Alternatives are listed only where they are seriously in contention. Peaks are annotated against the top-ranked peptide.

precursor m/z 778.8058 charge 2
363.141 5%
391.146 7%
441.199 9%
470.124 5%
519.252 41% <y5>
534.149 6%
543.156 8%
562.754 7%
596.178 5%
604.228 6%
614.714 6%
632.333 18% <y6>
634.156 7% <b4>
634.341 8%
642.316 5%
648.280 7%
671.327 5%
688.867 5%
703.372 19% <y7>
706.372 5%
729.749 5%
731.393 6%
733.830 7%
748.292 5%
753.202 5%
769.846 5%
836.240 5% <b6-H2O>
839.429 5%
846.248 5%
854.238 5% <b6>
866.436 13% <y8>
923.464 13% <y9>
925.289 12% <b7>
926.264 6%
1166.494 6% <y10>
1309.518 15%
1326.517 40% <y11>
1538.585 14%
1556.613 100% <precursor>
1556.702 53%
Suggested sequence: TEC[Carbamidomethyl]Y[Phospho]GYALGDATR
Chance of being right: 99%
Modified residues: carbamidomethylation on C3 and phosphorylation on Y4
Chemical formula: C62H94N17O26PS
Monoisotopic mass: 1555.6014 Da
Mass error: -2.8 ppm
Explained intensity: 55%

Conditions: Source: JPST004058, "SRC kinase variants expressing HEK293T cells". The origin of the sample is Homo sapiens. Sample details: strain: HEK293T; material: cell lysate; extract: TiO2 phosphopeptide enrichment. Peptides were generated by digestion with trypsin.